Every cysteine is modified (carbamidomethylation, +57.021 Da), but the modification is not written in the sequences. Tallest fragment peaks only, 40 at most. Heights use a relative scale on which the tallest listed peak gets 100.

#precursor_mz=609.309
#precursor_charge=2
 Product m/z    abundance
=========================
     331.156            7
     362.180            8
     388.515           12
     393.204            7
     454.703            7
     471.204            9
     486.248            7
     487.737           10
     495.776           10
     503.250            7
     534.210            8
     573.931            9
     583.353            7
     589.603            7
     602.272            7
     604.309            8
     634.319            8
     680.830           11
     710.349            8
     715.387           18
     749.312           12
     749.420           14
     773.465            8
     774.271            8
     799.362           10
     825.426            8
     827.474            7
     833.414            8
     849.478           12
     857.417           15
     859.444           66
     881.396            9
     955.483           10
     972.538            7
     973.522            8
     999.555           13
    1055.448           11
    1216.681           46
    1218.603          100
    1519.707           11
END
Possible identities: {"NMLGSQMLPAR": 0.90}
Modifications: none
Theoretical neutral mass: 1216.6056 Da
Cleavages seen: 3 of 10
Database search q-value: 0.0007
Organism: Mus musculus
Precursor neutral mass: 1216.603 Da
Marked peaks: 393.204 = y(7)-NH3(2+), 715.387 = y(6), 857.417 = b(8)-H2O, 859.444 = y(8), 972.538 = y(9)

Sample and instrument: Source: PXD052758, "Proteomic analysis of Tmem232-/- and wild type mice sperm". The sample was taken from Mus musculus. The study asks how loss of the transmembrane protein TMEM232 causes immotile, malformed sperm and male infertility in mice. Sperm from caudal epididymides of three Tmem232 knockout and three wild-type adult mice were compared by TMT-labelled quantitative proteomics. The sample: material: sperm from caudal epididymis; time: 8 weeks old; multiplexed genotypes: Tmem232 knockout and wild type. Digestion protease: trypsin. Run on timsTOF Pro. The peak lists were processed by MaxQuant, which moves fragments of known charge to their 1+ m/z.